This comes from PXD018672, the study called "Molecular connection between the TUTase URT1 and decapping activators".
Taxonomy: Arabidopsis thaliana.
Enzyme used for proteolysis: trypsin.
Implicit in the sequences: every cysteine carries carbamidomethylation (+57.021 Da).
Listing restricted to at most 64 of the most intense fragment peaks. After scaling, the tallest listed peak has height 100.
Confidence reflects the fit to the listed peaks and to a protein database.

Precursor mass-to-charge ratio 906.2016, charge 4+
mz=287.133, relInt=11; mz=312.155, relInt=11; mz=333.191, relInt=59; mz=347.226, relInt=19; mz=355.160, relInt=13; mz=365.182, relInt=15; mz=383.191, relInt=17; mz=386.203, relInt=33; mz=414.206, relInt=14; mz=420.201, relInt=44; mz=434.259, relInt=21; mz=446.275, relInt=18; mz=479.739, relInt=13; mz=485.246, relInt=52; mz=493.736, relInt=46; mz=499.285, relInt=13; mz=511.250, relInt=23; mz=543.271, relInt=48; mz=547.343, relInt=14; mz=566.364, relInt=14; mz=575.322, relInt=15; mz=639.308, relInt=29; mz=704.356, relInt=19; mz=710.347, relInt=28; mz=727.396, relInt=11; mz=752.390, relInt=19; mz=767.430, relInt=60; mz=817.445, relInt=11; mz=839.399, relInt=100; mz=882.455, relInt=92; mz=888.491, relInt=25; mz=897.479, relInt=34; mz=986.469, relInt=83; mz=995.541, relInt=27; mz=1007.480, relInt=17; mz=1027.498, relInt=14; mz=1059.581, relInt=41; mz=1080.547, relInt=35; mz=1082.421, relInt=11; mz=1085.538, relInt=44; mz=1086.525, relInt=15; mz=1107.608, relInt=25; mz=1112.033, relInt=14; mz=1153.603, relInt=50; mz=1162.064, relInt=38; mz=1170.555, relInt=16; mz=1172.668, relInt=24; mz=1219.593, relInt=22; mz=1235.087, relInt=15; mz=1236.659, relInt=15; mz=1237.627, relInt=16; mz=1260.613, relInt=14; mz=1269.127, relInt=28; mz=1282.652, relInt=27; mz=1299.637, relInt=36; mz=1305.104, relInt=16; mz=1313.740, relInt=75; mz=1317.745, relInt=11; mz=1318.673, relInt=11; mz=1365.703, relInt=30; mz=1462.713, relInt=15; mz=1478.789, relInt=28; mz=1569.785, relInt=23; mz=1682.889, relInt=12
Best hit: RQEAPQEFVVDYPNEHITSVEGTIDGYLSSLK
Certainty: confident
Lower-ranked matches: nothing close
Molecular formula: C160H245N41O55
Error: +3.8 ppm
Cleavages seen: 19 of 31
Neutral mass: 3620.777 Da
Stretches of unproven order: R1-E3, P5-Q6, P13-H16, T18-V20, G22-T23, G26-Y27, S30-K32
Fragment ions:
mz=287.133, relInt=11, label=unknown; mz=312.155, relInt=11, label=unknown; mz=333.191, relInt=59, label=unknown; mz=347.226, relInt=19, label=y3; mz=355.160, relInt=13, label=PQE internal; mz=365.182, relInt=15, label=unknown; mz=383.191, relInt=17, label=unknown; mz=386.203, relInt=33, label=unknown; mz=414.206, relInt=14, label=b3; mz=420.201, relInt=44, label=b7^2; mz=434.259, relInt=21, label=y4; mz=446.275, relInt=18, label=unknown; mz=479.739, relInt=13, label=unknown; mz=485.246, relInt=52, label=b4; mz=493.736, relInt=46, label=b8^2; mz=499.285, relInt=13, label=unknown; mz=511.250, relInt=23, label=unknown; mz=543.271, relInt=48, label=b9^2; mz=547.343, relInt=14, label=y5; mz=566.364, relInt=14, label=unknown; mz=575.322, relInt=15, label=unknown; mz=639.308, relInt=29, label=unknown; mz=704.356, relInt=19, label=unknown; mz=710.347, relInt=28, label=b6; mz=727.396, relInt=11, label=unknown; mz=752.390, relInt=19, label=unknown; mz=767.430, relInt=60, label=y7; mz=817.445, relInt=11, label=unknown; mz=839.399, relInt=100, label=b7; mz=882.455, relInt=92, label=y8; mz=888.491, relInt=25, label=unknown; mz=897.479, relInt=34, label=unknown; mz=986.469, relInt=83, label=b8; mz=995.541, relInt=27, label=y9; mz=1007.480, relInt=17, label=unknown; mz=1027.498, relInt=14, label=unknown; mz=1059.581, relInt=41, label=unknown; mz=1080.547, relInt=35, label=y20^2; mz=1082.421, relInt=11, label=unknown; mz=1085.538, relInt=44, label=b9; mz=1086.525, relInt=15, label=unknown; mz=1107.608, relInt=25, label=unknown; mz=1112.033, relInt=14, label=b19-H2O^2; mz=1153.603, relInt=50, label=y11; mz=1162.064, relInt=38, label=y21^2; mz=1170.555, relInt=16, label=b20^2; mz=1172.668, relInt=24, label=unknown; mz=1219.593, relInt=22, label=y22^2; mz=1235.087, relInt=15, label=b21^2; mz=1236.659, relInt=15, label=unknown; mz=1237.627, relInt=16, label=unknown; mz=1260.613, relInt=14, label=y23-NH3^2; mz=1269.127, relInt=28, label=y23^2; mz=1282.652, relInt=27, label=y12; mz=1299.637, relInt=36, label=b11; mz=1305.104, relInt=16, label=b23-H2O^2; mz=1313.740, relInt=75, label=unknown; mz=1317.745, relInt=11, label=unknown; mz=1318.673, relInt=11, label=y24^2; mz=1365.703, relInt=30, label=unknown; mz=1462.713, relInt=15, label=b12; mz=1478.789, relInt=28, label=unknown; mz=1569.785, relInt=23, label=y15; mz=1682.889, relInt=12, label=y16